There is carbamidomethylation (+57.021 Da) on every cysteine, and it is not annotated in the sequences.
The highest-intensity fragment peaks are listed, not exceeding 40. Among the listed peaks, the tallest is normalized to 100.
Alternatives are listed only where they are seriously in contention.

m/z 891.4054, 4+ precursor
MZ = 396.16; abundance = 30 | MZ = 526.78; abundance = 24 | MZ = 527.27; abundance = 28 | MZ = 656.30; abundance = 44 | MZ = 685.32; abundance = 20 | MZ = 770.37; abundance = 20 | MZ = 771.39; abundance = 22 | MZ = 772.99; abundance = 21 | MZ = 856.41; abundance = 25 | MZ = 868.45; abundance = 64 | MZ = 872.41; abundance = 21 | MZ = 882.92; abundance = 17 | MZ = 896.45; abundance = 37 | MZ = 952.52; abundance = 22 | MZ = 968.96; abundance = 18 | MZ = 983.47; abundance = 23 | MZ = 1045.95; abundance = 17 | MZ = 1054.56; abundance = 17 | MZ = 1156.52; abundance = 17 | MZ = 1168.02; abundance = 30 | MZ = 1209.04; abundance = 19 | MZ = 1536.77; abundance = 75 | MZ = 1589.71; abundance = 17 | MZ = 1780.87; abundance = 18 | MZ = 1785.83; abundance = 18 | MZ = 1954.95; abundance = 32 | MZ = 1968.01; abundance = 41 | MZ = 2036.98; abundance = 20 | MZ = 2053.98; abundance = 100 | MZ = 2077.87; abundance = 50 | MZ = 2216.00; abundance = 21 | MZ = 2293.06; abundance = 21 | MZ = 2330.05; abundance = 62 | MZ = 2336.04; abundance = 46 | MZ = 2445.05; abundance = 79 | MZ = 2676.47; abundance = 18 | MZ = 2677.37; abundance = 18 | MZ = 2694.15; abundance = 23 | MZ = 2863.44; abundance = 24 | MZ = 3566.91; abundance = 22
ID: ELHFEIVSYDDCTANEIHEILEGYQSADHK
Probability: 60%
Observed mass: 3561.592 Da
Fragment annotation: [(2445.05, "y21+"), (868.45, "b7+"), (2330.05, "y20+"), (656.30, "b5+"), (527.27, "b4+"), (685.32, "y6+"), (2036.98, "y18-H2O+"), (968.96, "y17-NH3++"), (1156.52, "y20-H2O++")]

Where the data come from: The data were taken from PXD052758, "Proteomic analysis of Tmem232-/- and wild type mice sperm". Organism(s): Mus musculus. The peptides come from proteins digested with trypsin. What were the spectra measured on? timsTOF Pro. Where isotope peaks gave a fragment's charge, it was converted to its singly charged m/z.